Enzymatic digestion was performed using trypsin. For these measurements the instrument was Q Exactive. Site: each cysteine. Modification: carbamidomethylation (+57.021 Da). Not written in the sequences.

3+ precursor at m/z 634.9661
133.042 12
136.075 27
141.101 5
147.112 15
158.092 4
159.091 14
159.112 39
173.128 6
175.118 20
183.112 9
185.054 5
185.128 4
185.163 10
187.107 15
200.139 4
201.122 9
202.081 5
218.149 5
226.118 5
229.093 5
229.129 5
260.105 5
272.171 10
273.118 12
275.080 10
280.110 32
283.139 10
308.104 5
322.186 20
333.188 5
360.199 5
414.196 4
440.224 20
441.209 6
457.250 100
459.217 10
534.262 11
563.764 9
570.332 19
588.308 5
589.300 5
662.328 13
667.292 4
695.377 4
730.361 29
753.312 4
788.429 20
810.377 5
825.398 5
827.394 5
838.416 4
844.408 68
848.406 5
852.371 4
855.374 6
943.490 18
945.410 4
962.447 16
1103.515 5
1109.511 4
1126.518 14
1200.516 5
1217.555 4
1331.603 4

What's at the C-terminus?
Arginine, R.

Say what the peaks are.
  175.12 y1+
  360.20 y3+
  457.25 y4+
  229.13 y4++
  570.33 y5+
  730.36 y6+
  844.41 y7+
  943.49 y8+
  1103.52 y9+
  1217.56 y10+
  1331.60 y11+
  187.11 b2+
  459.22 b5+
  158.09 y1-NH3+
  440.22 y4-NH3+
  827.39 y7-NH3+
  414.20 y7-NH3++
  1200.52 y10-NH3+
  441.21 b5-H2O+
  159.11 a2+
  185.13 AL internal
  202.08 SN internal
  229.09 NN internal
  260.11 CV internal
  273.12 SNA internal
  275.08 NC internal
  283.14 PGQ internal
  133.04 immonium C(cam)

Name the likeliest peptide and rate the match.
SVSNALNNCVNCLPGQR
Reliability: 0.99
Other contenders: none in contention

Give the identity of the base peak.
The peak at m/z 457.250 is y4+: the last 4 residues (PGQR), charge 1+.

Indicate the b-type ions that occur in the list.
b2 and b5.

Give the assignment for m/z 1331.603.
m/z 1331.603, ion y11+, the last 11 residues (NNCVNCLPGQR), charge 1+.